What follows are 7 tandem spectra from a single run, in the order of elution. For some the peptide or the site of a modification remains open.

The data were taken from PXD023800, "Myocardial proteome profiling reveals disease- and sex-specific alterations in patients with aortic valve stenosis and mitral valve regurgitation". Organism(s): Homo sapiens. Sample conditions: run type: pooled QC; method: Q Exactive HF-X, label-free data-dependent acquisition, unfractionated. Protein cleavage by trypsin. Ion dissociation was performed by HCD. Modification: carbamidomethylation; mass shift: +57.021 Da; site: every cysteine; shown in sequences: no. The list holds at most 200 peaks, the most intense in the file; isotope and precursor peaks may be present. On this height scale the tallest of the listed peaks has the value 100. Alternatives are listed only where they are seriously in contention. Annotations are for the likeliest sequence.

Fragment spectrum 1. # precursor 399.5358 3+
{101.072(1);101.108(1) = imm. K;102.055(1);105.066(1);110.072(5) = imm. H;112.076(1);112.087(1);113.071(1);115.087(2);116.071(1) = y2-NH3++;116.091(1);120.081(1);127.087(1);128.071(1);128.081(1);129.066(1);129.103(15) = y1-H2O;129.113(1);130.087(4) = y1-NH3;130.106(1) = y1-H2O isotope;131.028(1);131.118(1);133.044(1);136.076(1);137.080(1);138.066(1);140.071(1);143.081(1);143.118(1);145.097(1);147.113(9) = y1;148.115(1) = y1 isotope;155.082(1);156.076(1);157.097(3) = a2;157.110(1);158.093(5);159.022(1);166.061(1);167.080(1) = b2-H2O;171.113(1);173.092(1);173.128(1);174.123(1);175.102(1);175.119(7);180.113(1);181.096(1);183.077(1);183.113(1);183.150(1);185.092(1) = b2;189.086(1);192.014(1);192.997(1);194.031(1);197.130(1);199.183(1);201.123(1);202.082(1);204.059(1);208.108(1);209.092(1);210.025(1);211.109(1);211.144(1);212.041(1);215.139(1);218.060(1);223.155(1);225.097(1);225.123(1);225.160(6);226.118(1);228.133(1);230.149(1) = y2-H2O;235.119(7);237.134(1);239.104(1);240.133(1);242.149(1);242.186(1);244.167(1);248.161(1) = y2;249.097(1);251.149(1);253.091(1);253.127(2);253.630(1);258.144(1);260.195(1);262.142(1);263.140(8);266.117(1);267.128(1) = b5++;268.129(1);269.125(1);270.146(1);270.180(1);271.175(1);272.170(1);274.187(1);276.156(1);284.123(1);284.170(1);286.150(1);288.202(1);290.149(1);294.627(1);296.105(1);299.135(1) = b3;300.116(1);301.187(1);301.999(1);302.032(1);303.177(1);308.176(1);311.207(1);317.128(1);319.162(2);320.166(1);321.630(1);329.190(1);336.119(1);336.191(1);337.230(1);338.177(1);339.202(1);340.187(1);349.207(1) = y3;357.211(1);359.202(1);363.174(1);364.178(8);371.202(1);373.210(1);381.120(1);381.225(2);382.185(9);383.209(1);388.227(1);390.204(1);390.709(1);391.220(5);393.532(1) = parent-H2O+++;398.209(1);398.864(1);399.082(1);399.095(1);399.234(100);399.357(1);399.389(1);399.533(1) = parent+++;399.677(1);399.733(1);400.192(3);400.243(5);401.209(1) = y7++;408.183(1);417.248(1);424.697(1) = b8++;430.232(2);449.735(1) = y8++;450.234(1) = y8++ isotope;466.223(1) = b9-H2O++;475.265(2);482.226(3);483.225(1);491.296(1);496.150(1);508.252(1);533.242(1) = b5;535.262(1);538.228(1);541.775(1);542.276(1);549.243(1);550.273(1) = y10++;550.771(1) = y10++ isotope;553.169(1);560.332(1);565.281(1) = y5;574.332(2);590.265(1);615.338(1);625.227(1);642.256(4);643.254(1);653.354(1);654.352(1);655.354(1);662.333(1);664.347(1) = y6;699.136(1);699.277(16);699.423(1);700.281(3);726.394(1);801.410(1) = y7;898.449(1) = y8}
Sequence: PSNPHVTDTTK - 0.90
Precursor mass error: +1.9 ppm | Organism: Homo sapiens | Neutral mass: 1195.586 Da | Peptide ends: one end was not made by the enzyme

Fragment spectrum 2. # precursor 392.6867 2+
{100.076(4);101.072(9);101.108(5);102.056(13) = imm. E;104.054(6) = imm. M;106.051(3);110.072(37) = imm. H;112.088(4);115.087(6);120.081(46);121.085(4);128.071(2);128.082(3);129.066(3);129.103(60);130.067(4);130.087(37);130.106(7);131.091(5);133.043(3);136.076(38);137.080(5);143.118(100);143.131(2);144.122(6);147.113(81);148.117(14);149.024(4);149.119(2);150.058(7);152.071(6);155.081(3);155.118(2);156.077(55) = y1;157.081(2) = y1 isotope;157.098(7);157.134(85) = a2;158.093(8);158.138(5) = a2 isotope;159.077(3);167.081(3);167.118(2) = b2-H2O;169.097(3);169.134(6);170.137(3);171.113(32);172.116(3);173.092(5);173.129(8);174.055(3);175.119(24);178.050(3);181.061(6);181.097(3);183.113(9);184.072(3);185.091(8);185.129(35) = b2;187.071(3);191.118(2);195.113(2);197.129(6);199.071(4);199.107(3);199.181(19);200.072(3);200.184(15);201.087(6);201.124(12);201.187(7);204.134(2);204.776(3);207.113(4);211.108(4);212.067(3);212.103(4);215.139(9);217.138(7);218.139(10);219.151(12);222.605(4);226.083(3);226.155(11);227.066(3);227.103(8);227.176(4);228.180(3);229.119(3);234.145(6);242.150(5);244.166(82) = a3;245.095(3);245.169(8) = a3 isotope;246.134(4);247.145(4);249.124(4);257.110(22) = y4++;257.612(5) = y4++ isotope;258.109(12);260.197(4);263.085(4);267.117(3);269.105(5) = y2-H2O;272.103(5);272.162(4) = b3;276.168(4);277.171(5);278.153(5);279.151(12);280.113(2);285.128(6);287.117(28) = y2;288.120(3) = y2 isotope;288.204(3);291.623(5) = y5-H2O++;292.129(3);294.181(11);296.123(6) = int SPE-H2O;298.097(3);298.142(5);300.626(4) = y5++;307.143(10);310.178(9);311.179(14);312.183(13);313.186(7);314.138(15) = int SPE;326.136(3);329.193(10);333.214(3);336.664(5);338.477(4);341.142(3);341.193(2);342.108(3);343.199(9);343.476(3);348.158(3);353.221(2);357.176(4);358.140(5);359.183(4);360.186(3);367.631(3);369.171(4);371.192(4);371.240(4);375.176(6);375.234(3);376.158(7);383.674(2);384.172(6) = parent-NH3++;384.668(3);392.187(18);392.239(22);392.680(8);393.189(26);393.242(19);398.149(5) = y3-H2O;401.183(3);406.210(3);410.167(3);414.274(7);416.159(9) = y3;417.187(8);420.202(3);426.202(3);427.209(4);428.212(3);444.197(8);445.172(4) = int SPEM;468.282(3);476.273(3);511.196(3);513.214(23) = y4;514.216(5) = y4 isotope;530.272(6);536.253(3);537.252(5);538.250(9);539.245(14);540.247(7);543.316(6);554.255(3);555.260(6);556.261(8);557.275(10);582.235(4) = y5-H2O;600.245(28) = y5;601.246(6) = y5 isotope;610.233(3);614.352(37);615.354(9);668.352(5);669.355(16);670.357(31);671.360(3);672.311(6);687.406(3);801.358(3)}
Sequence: ALSPEMH - 0.95
Precursor mass error: +0.4 ppm | Organism: Homo sapiens | Neutral mass: 783.359 Da | Peptide ends: one end was not made by the enzyme

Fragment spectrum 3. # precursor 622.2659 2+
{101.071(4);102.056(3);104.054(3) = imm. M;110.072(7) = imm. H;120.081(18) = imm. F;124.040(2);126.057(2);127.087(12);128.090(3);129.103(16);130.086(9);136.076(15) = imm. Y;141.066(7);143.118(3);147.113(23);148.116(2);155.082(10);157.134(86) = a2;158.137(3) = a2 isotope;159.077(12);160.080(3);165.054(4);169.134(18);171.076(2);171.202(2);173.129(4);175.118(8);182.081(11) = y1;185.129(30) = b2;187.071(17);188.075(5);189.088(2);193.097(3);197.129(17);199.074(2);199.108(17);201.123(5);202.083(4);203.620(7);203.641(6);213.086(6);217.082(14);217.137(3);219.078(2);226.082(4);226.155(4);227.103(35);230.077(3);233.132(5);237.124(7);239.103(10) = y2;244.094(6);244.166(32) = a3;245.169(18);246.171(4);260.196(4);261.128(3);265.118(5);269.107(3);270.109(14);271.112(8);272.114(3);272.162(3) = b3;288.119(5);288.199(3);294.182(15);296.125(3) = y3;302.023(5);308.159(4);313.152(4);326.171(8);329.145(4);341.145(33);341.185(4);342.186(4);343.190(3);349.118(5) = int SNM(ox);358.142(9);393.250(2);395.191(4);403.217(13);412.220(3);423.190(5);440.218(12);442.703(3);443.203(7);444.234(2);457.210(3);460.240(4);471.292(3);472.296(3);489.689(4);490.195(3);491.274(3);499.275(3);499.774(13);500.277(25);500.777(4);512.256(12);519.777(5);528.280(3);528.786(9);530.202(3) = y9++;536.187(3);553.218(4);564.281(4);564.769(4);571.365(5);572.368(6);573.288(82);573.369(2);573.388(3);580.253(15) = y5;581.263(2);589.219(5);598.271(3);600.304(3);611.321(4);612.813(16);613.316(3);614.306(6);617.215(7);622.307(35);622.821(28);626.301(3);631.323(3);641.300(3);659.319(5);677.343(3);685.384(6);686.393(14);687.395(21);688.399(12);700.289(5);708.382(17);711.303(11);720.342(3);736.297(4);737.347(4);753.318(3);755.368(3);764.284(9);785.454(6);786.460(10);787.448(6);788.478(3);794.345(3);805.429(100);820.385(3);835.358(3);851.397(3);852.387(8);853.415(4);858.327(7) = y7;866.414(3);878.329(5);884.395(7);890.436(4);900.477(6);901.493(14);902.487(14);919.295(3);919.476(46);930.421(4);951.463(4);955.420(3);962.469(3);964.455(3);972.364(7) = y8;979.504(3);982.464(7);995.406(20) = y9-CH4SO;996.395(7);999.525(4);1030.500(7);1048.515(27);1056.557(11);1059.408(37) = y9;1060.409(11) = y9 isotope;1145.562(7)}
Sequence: ALSNM(ox)MHFGGY - 0.75 or ALSNMM(ox)HFGGY - 0.15
Organism: Homo sapiens | Neutral mass: 1242.517 Da

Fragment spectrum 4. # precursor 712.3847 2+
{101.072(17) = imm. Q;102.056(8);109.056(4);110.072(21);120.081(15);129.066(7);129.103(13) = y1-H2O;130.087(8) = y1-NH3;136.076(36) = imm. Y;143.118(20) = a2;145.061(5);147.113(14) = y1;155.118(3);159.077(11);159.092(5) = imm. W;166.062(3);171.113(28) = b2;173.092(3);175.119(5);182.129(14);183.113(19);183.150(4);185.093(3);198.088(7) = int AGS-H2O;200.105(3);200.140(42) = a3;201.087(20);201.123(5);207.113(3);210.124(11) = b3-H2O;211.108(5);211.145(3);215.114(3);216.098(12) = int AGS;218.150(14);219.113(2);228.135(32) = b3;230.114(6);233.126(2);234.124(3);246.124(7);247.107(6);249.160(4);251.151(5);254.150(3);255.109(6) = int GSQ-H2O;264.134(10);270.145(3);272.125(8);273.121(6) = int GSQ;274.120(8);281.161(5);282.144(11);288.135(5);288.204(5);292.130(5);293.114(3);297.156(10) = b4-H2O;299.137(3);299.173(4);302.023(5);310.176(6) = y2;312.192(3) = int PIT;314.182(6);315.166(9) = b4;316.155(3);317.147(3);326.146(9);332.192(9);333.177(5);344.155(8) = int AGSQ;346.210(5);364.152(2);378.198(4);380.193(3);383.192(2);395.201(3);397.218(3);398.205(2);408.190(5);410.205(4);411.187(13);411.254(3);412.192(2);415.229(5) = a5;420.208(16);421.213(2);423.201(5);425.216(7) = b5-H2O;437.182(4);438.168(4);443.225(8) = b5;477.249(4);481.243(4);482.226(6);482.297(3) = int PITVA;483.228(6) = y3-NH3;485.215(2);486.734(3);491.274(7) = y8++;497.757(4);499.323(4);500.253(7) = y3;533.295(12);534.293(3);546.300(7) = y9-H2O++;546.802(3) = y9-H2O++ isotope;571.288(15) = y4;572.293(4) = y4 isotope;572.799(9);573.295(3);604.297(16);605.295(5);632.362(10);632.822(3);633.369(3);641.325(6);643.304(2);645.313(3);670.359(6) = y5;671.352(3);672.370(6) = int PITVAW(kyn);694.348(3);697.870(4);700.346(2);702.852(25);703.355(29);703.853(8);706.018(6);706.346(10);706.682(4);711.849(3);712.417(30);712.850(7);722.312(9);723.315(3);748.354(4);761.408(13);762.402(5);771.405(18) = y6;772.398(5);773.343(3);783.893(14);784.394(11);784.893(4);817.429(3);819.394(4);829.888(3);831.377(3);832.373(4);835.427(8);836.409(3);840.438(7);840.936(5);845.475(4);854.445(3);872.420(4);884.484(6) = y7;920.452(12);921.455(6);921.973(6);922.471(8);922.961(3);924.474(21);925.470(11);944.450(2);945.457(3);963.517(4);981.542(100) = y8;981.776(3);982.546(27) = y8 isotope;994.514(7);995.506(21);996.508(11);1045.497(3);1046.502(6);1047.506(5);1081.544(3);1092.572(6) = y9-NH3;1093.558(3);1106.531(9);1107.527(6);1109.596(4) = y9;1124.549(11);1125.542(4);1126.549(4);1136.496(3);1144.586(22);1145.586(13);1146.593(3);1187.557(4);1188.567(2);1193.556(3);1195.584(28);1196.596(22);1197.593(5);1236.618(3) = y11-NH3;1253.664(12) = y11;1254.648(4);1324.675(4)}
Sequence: VAGSQPITVAW(kyn)YK - 0.90
Precursor mass error: +2.9 ppm | Organism: Homo sapiens | Neutral mass: 1422.755 Da

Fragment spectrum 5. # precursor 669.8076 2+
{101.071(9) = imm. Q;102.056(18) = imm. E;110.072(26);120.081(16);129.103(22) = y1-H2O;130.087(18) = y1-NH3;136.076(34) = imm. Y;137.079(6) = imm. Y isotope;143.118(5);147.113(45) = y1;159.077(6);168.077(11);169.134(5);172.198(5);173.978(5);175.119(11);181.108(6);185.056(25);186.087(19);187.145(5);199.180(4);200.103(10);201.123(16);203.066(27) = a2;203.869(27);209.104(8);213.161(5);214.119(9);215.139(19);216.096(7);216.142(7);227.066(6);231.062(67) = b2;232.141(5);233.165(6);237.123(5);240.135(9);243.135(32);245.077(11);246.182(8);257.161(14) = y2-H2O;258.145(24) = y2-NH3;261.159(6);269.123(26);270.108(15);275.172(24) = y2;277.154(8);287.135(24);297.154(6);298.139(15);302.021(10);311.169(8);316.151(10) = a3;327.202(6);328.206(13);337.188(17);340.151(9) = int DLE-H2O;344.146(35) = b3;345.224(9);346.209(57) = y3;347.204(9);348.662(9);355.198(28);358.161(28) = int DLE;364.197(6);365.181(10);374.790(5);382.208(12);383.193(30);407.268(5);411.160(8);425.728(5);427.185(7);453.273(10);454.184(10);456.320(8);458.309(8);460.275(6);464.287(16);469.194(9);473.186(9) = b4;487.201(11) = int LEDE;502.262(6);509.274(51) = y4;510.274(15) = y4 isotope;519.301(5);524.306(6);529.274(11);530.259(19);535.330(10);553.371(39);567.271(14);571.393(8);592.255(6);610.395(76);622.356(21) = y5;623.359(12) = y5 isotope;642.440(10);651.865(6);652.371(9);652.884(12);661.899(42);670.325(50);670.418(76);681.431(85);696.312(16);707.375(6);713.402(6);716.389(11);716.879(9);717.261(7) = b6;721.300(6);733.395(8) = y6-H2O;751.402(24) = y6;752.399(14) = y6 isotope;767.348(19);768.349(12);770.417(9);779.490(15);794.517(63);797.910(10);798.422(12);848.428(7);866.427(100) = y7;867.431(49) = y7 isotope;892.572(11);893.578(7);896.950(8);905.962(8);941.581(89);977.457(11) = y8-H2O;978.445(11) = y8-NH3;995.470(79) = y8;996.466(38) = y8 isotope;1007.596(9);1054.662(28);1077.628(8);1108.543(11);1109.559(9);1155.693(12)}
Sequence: DDLEDELYAQK - 0.99
Precursor mass error: +1.5 ppm | Neutral mass: 1337.601 Da | Peptide ends: one end was not made by the enzyme

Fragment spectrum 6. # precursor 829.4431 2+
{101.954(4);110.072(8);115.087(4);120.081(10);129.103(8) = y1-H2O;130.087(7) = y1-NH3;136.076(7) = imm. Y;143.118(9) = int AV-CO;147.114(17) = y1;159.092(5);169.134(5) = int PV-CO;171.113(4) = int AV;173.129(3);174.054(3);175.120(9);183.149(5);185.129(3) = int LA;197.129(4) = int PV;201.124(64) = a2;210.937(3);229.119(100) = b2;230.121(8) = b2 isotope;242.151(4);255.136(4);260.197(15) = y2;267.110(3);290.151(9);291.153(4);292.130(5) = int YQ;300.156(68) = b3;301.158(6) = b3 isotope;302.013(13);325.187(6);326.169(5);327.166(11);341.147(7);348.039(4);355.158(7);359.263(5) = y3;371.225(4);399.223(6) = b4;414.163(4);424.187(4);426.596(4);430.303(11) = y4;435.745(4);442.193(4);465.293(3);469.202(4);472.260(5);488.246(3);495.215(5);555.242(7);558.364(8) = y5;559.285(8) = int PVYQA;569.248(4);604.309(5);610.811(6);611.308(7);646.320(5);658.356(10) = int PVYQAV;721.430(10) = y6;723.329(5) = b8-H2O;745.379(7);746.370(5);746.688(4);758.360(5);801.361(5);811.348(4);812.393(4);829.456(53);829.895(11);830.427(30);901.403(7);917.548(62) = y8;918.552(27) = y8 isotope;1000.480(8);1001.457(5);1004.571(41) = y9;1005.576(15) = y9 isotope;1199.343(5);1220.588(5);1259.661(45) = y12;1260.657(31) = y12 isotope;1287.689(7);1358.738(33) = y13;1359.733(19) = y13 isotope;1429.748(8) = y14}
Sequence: DLAVD(-h2o)SASPVYQAVIK - 0.55 or DLAVDS(-h2o)ASPVYQAVIK - 0.30
Organism: Homo sapiens | Neutral mass: 1656.872 Da

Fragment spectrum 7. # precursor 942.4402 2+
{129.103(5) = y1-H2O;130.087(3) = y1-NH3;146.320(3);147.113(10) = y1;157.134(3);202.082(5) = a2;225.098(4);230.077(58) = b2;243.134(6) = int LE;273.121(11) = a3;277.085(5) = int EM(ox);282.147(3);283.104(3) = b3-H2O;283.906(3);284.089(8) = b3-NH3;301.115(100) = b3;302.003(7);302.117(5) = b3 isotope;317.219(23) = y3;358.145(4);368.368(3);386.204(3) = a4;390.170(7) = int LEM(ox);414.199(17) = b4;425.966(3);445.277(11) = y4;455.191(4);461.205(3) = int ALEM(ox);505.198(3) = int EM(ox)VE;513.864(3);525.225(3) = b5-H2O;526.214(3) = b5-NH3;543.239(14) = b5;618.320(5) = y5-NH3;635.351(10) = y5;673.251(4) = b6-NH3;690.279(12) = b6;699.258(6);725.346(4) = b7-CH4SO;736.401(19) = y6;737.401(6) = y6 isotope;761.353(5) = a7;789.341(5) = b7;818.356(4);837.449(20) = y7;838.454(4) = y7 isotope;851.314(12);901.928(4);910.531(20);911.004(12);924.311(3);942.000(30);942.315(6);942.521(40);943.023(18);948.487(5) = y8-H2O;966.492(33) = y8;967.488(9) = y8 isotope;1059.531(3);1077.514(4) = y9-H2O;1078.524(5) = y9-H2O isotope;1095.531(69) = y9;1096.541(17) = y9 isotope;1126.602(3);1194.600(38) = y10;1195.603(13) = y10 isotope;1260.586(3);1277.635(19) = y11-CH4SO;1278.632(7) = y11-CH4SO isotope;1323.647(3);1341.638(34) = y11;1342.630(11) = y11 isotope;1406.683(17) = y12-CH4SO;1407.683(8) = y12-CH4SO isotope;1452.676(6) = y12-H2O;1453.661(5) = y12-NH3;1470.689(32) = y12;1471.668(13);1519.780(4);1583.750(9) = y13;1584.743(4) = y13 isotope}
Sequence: NDALEM(ox)VEETTW(kyn)QGLK - 0.90
Precursor mass error: +2.1 ppm | Organism: Homo sapiens | Neutral mass: 1882.866 Da